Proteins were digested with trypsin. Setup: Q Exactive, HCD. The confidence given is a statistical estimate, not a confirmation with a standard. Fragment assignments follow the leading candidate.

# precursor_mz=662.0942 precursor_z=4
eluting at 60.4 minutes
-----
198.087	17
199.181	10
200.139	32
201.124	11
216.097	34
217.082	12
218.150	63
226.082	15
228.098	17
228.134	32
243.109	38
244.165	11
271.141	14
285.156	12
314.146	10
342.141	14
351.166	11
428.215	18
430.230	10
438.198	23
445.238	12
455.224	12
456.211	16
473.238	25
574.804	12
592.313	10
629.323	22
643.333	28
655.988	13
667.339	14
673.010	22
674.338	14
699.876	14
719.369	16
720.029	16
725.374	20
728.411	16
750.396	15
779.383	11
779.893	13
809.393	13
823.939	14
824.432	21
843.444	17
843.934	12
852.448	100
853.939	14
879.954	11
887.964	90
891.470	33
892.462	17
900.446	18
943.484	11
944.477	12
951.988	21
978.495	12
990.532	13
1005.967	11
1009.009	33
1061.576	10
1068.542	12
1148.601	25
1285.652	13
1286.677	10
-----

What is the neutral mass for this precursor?
2644.348 Da, i.e. (m/z − 1.00728) × 4.

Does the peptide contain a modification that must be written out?
No, none to report.

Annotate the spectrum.
y2 +AK 218.150, y4 +PD 430.230, y7 +AAR 728.411, y8 +Y 891.470, y9 +V 990.532, y10 +A 1061.576, y11 +S 1148.601, y11^2 574.804, y12 +H 1285.652, y12^2 643.333, y13^2 +L 699.876, y14^2 +T 750.396, y15^2 +F 823.939, y16^2 +G 852.448, y17^2 +A 887.964, y17^3 592.313, y18^2 +Q 951.988, y19^2 +N 1009.009, y19^3 673.010, b5 473.238, b7 +GV 629.323, y2-H2O 200.139, y2-NH3 201.124, y5-NH3^2 285.156, y16-H2O^2 843.444, y16-NH3^2 843.934, y18-NH3^2 943.484, b3-H2O 228.098, b4-H2O 342.141, b5-H2O 455.224, b5-NH3 456.211, a5 445.238, int TN-H2O 198.087, int TN 216.097, int NL 228.134, int NQ 243.109, int GVN 271.141, int NQA 314.146

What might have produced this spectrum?
GSTNLGVNQAGFTLHSAVYAARPDAK
Probability: 99%

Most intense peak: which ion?
Peak m/z 852.448 -> y16^2: the last 16 residues (GFTLHSAVYAARPDAK), charge 2+.

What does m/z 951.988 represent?
The peak at m/z 951.988 comes from y18^2, that is, the last 18 residues (QAGFTLHSAVYAARPDAK), charge 2+.

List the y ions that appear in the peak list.
y2, y4, y7, y8, y9, y10, y11, y12, y13, y14, y15, y16, y17, y18 and y19.